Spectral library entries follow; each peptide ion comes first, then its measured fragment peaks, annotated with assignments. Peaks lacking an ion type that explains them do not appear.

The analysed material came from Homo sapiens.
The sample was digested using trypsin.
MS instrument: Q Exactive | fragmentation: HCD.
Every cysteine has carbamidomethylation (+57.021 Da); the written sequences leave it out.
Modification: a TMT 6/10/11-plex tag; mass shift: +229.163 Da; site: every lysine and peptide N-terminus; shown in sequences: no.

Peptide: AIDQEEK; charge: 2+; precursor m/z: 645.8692
230.170 999 cleaved tag
273.213 204 a1
301.208 512 b1
376.276 316 y1
386.297 95 a2
414.292 170 b2
505.320 149 y2
529.319 540 b3
629.381 14 a4
634.361 105 y3
636.865 18 precursor-18(2+)
637.362 44 precursor-17(2+)
657.379 98 b4
744.410 42 y4-18
745.392 93 y4-17
758.426 55 a5
762.421 278 y4
786.423 128 b5
860.424 17 y5-17
877.450 166 y5
887.473 32 a6
915.462 91 b6
990.531 125 y6
Estimated confidence: high, 99%

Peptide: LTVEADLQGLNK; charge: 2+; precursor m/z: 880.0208
173.129 19 TV-28 internal
201.123 20 TV internal
230.170 999 cleaved tag
315.260 217 a1
343.254 338 b1
376.276 228 y1
416.307 51 a2
426.291 47 b2-18
444.302 329 b2
473.292 33 y2-17
490.319 229 y2
515.376 67 a3
525.361 41 b3-18
543.370 164 b3
603.403 75 y3
644.419 75 a4
660.424 278 y4
672.413 275 b4
715.457 21 a5
743.450 101 b5
771.457 54 y5-17
788.483 114 y5
858.477 481 b6
871.018 45 precursor-18(2+)
871.513 65 precursor-17(2+)
901.568 222 y6
943.572 27 a7
971.562 111 b7
1016.595 84 y7
1071.626 22 a8
1087.632 121 y8
1099.620 120 b8
1156.642 105 b9
1216.673 103 y9
1241.736 23 a10
1269.724 53 b10
1315.743 67 y10
1383.768 42 b11
1399.761 20 y11-17
1416.790 100 y11
Estimated confidence: high, 99%

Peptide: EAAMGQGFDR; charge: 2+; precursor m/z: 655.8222
120.081 219 imm(F)
158.092 174 y1-17
175.119 999 y1
186.087 86 GQ internal
230.170 644 cleaved tag
273.119 178 y2-17
331.218 339 a1
359.212 618 b1
402.254 111 a2
430.250 331 b2
473.292 88 a3
477.209 69 y4-17
494.237 67 y4
501.287 610 b3
632.327 343 b4
662.289 50 y6-17
679.313 130 y6
689.349 226 b5
789.415 91 a6
810.357 87 y7
817.410 159 b6
874.429 241 b7
881.393 106 y8
952.430 359 y9
1136.517 173 b9
Estimated confidence: high, 99%